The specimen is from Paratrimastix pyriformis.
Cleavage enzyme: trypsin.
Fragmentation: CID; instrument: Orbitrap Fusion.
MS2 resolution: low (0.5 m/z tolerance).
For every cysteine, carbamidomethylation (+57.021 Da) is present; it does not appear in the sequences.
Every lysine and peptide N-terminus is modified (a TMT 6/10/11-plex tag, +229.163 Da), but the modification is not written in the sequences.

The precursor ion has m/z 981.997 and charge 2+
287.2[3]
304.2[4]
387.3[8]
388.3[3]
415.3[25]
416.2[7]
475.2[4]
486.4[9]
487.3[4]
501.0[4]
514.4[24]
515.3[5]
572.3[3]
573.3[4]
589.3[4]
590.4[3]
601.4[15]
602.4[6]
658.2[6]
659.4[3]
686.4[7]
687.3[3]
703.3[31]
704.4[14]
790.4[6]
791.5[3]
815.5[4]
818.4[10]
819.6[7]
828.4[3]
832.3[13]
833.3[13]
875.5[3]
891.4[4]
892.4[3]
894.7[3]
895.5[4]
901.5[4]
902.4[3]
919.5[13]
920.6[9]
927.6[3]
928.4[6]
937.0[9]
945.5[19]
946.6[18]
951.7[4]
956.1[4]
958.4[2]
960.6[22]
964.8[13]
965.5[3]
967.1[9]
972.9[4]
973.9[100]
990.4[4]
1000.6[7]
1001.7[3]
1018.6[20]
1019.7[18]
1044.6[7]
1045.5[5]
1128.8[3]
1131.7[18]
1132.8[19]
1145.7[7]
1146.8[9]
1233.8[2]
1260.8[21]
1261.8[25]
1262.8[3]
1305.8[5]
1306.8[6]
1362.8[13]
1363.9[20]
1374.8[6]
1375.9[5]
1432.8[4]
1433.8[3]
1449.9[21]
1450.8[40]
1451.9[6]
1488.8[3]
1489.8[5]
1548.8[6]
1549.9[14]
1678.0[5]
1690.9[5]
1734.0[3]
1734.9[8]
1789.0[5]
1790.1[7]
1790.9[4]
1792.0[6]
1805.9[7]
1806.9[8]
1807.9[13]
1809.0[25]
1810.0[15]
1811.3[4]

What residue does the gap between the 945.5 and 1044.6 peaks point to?
The residue matching the gap of 99.1 is valine (V), residue mass 99.1.

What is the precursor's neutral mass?
The value is 1961.979 Da, the product of (m/z − 1.00728) and 2.

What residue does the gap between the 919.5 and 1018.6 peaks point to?
The gap comes to 99.1. The residue that fits is valine (V), residue mass 99.1.

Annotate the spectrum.
388.3 -> y3+; 475.2 -> y4+; 589.3 -> y5+; 703.3 -> y6+; 832.3 -> y7+; 945.5 -> y8+; 1044.6 -> y9+; 1145.7 -> y10+; 1305.8 -> y11+; 1362.8 -> y12+; 1449.9 -> y13+; 1548.8 -> y14+; 287.2 -> b1+; 415.3 -> b2+; 514.4 -> b3+; 601.4 -> b4+; 818.4 -> b6+; 919.5 -> b7+; 1018.6 -> b8+; 1131.7 -> b9+; 1260.8 -> b10+; 1374.8 -> b11+; 1488.8 -> b12+; 1789.0 -> b15+; 572.3 -> y5-NH3+; 686.4 -> y6-NH3+; 815.5 -> y7-NH3+; 927.6 -> y8-H2O+; 928.4 -> y8-NH3+; 901.5 -> b7-H2O+; 1000.6 -> b8-H2O+; 387.3 -> a2+; 486.4 -> a3+; 973.9 -> parent-NH3++; 416.2 -> b2+ 13C; 515.3 -> b3+ 13C; 602.4 -> b4+ 13C; 687.3 -> y6-NH3+ 13C; 704.4 -> y6+ 13C; 819.6 -> b6+ 13C; 920.6 -> b7+ 13C; 1045.5 -> y9+ 13C; 1375.9 -> b11+ 13C

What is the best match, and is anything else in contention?
GQVSGCTVLENNSNVR
Est. probability: 0.99

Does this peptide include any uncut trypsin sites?
No site was missed.

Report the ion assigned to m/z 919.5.
For m/z 919.5, the assignment is b7+: the first 7 residues (GQVSGCT), charge 1+.

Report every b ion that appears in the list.
b1, b2, b3, b4, b6, b7, b8, b9, b10, b11, b12 and b15.

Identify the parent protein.
HECT E3 ubiquitin ligase (PAPYR_11101, A0ABQ8U8Q8), residues 2853 to 2868.